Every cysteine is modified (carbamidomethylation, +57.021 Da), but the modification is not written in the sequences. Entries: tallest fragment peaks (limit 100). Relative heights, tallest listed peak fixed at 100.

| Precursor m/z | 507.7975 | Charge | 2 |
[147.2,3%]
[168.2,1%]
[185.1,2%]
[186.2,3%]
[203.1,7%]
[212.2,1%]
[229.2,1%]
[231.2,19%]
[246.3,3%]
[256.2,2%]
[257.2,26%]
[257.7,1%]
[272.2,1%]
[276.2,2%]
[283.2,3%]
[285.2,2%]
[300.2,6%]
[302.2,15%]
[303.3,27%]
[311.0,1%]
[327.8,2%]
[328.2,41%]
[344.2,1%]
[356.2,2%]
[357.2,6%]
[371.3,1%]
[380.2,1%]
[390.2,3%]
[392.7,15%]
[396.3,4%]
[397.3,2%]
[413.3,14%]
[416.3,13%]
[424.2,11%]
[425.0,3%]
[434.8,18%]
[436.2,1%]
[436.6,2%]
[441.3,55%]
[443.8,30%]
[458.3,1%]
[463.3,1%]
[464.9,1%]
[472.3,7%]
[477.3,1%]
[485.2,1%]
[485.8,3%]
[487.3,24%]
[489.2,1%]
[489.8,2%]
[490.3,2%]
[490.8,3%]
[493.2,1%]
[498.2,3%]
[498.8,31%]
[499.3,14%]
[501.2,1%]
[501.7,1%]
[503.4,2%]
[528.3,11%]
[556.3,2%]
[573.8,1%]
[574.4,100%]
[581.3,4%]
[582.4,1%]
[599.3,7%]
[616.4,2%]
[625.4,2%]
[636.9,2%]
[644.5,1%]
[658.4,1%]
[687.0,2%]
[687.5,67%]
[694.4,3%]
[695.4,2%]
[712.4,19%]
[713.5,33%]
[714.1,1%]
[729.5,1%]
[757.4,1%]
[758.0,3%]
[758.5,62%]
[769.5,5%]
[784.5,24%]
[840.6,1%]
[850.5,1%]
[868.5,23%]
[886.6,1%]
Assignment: AGQAISAIGVK (0.99)
Modified residues: none; Elemental formula: C44H79N13O14; Theoretical neutral mass: 1013.5869 Da; Matched intensity: 73%; Backbone bonds with an ion: 10 of 10; From protein: V-type proton ATPase proteolipid subunit (AB1Y20_019944, A0AB34JVU0); Position in protein: 52-62; Order not shown by the fragments: none
Annotation: y(1) 147.2, y(2) 246.3, b(3) 257.2, y(3)-H2O 285.2, a(4) 300.2, y(3) 303.3, b(4) 328.2, a(5) 413.3, y(4) 416.3, b(5)-NH3 424.2, y(9)-H2O 2+ 434.8, b(5) 441.3, y(9) 2+ 443.8, y(10) 2+ 472.3, y(5) 487.3, p-H2O 2+ 498.8, b(6) 528.3, y(6)-H2O 556.3, y(6) 574.4, b(7)-H2O 581.3, b(7) 599.3, y(7) 687.5, b(8)-H2O 694.4, b(8) 712.4, y(8) 758.5, b(9) 769.5, b(10) 868.5

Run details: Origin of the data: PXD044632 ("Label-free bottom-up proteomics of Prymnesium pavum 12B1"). organism=Prymnesium parvum. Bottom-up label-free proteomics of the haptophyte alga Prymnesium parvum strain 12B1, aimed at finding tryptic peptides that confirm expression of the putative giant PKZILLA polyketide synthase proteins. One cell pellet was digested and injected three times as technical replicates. Sample details: strain: 12B1; material: lyophilized cell pellet; extract: tryptic peptides (urea/SDS lysate). Protein cleavage by trypsin. The peptide ions were fragmented by CID; the mass spectrometer was Orbitrap Fusion. Fragment masses are of low resolution, good to about 0.5 m/z.